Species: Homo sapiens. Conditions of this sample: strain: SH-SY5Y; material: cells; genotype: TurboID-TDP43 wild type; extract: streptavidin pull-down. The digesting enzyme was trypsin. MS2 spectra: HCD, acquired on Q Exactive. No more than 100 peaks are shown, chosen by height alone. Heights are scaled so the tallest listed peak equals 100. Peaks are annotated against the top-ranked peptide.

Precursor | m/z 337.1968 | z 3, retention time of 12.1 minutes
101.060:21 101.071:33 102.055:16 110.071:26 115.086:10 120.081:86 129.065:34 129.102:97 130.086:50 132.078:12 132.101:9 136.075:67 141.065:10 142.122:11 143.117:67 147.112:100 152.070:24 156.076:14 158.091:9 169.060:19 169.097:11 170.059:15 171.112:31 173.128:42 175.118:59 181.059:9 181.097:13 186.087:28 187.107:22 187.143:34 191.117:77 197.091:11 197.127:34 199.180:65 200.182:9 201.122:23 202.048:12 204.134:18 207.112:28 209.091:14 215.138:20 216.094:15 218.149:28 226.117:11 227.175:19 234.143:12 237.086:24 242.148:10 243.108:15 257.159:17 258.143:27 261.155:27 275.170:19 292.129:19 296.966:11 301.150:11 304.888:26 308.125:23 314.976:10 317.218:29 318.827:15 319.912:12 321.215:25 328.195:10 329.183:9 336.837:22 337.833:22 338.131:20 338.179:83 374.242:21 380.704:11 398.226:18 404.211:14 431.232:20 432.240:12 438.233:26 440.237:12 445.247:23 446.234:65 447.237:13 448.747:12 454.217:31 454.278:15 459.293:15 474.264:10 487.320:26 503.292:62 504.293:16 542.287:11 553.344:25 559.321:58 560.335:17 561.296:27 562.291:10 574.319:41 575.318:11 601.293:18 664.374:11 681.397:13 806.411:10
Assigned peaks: 101.071 [imm. Q], 110.071 [imm. H], 129.102 [y(1)-H2O], 130.086 [y(1)-NH3], 147.112 [y(1)], 187.143 [a(2)], 197.127 [b(2)-H2O], 215.138 [b(2)], 317.218 [y(3)], 329.183 [b(3)], 398.226 [y(7)++], 440.237 [y(8)-NH3++], 448.747 [y(8)++], 454.278 [y(4)], 553.344 [y(5)], 664.374 [y(6)-NH3], 681.397 [y(6)]
Best match: ITNQVHGLK (confident, 99%)
Modified residues: none | Error: -3.0 ppm | Share of listed intensity explained: 21% | Cleavages seen: 7 of 8 | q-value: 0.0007 | From protein: 26S proteasome non-ATPase regulatory subunit 7 (PSMD7, P51665) | Location: 191-199 | Neutral mass: 1008.569 Da | Residues whose order the peaks leave open: G7-L8